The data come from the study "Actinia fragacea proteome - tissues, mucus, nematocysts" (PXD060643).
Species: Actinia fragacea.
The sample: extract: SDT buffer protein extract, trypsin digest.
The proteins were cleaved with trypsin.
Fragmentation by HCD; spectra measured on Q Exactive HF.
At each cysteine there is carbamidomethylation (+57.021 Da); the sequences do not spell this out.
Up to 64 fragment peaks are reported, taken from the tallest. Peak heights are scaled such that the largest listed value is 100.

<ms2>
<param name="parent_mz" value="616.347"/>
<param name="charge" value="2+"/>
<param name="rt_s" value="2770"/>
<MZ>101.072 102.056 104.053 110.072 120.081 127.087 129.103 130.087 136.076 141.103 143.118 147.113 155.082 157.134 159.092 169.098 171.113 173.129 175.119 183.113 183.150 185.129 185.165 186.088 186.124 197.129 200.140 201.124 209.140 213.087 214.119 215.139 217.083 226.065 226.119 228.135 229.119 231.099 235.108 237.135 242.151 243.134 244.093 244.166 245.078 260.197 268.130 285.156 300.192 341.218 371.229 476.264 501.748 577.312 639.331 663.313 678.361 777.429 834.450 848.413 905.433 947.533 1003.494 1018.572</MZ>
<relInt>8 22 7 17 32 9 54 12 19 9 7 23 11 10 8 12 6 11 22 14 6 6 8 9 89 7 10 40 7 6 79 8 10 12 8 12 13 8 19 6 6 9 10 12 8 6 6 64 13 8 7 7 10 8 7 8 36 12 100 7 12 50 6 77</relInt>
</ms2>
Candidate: NVALGVTTGMIR
ID confidence: 99%
Other candidates: none
PTMs: none
Molecular formula: C52H94N16O16S
Monoisotopic mass: 1230.6754 Da
Precursor neutral mass: 1230.679 Da
Specificity: one end was not made by the enzyme
Residues whose order the peaks leave open: N1-V2, G9-I11
Explained peaks: 175.12 (y1 +R) | 476.26 (y4 +GMI) | 577.31 (y5 +T) | 678.36 (y6 +T) | 777.43 (y7 +V) | 834.45 (y8 +G) | 947.53 (y9 +L) | 1018.57 (y10 +A) | 214.12 (b2 +NV) | 285.16 (b3 +A) | 268.13 (b3-NH3) | 186.12 (a2) | 143.12 (VA-CO internal) | 157.13 (AL-CO internal) | 171.11 (VA internal) | 173.13 (VT-CO internal) | 183.11 (VT-H2O internal) | 185.13 (AL internal) | 201.12 (VT internal) | 242.15 (ALG internal) | 341.22 (VALG internal) | 371.23 (LGVT internal) | 104.05 (M immonium)